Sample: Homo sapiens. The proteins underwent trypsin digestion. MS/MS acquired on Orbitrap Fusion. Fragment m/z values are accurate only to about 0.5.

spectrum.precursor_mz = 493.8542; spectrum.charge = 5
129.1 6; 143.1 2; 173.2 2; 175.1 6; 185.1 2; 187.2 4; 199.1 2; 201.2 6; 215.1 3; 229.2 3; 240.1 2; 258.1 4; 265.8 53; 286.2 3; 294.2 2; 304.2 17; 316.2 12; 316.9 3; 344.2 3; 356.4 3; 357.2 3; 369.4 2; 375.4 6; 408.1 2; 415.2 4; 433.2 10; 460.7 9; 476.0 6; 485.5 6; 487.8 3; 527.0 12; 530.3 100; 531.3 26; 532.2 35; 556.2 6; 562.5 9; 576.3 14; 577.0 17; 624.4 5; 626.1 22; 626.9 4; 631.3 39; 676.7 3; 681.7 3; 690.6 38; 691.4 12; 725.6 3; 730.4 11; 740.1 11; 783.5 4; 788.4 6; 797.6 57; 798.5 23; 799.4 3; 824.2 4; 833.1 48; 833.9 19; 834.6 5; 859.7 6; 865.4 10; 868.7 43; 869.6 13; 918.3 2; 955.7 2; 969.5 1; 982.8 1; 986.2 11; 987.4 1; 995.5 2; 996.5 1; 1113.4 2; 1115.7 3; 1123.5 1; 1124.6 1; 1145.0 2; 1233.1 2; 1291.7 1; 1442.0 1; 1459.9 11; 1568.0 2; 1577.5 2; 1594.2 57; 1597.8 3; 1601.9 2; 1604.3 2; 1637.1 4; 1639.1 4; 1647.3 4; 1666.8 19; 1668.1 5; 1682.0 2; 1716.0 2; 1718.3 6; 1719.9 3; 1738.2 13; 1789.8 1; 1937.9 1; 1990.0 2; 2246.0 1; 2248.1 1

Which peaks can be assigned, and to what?
175.1 y1 | 304.2 y2 | 433.2 y3 | 530.3 y4 | 265.8 y4++ | 631.3 y5 | 316.2 y5++ | 730.4 y6 | 129.1 b2++ | 527.0 b9++ | 626.1 b11++ | 690.6 b12++ | 460.7 b12+++ | 740.1 b13++ | 797.6 b14++ | 532.2 b14+++ | 833.1 b15++ | 868.7 b16++ | 286.2 y2-H2O | 415.2 y3-H2O | 783.5 y7-H2O | 240.1 b2-NH3 | 788.4 b14-H2O++ | 824.2 b15-H2O++ | 859.7 b16-H2O++ | 229.2 a2 | 576.3 b10++ or y16-H2O+++ | 531.3 y4 isotope

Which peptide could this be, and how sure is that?
KQYTSIHHGVVEVDAAVTPEER (high)

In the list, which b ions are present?
b2, b9, b11, b12, b13, b14, b15 and b16.

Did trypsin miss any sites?
Missed cleavage count: 1; located after K1.

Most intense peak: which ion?
The identity of the m/z 530.3 peak is y4: the last 4 residues (PEER), charge 1+.

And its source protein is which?
Amyloid-beta precursor protein (APP, P05067), residues 726 to 747.